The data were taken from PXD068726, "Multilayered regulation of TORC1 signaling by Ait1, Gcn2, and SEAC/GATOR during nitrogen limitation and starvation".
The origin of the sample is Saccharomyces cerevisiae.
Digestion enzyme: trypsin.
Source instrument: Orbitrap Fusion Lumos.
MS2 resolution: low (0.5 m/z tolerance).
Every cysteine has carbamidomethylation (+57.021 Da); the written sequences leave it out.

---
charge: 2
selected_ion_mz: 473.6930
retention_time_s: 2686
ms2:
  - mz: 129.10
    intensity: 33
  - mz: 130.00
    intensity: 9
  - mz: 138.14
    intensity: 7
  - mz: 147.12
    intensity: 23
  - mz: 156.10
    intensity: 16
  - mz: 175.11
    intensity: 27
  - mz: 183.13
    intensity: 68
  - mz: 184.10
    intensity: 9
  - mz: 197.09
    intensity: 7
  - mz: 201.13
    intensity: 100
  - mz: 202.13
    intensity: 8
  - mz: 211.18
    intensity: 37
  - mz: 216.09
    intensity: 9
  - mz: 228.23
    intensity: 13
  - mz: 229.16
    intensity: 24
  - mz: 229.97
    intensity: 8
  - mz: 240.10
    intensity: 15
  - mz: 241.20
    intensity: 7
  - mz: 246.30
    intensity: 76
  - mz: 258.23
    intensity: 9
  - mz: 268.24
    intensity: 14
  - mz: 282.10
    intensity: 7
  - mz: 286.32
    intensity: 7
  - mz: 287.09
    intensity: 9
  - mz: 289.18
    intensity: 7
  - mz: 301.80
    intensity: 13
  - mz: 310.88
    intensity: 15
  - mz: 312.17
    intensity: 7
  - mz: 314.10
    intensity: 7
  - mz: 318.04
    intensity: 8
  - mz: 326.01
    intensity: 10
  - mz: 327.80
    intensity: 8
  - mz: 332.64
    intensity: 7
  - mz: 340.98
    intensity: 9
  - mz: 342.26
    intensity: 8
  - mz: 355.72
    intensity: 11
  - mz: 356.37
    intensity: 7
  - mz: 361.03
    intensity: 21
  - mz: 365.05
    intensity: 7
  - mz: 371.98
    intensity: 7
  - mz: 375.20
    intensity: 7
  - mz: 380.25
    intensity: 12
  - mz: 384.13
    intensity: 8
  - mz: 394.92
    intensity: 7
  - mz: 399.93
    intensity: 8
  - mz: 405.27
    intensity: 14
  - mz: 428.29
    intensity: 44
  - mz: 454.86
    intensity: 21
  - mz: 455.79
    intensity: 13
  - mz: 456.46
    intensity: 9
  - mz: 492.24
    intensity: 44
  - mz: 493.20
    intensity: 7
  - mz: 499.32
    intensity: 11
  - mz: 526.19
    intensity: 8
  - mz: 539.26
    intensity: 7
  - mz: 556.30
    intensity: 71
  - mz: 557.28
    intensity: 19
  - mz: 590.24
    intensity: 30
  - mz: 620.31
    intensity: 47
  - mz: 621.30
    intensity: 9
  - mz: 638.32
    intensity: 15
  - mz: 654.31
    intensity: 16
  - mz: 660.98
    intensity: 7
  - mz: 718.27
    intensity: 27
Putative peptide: EVGAS(+79.97)M(+15.99)TR
Chance of being right: 0.70
Also possible: EVGASM(+15.99)T(+79.97)R 0.30
Too few site-determining ions to place the modification firmly.
Organism: Saccharomyces cerevisiae
Observed mass: 945.371 Da
Fragment ions, assuming the first: 175.11 (y1+); 201.13 (a2+); 211.18 (b2-H2O+); 229.16 (b2+); 258.23 (a3+ or y2-H2O+); 268.24 (b3-H2O+); 286.32 (b3+); 405.27 (y3-H2O+); 492.24 (y4-H3PO4+); 493.20 (y4-H3PO4+ isotope); 590.24 (y4+); 620.31 (y6-H3PO4+); 621.30 (y6-H3PO4+ isotope); 718.27 (y6+)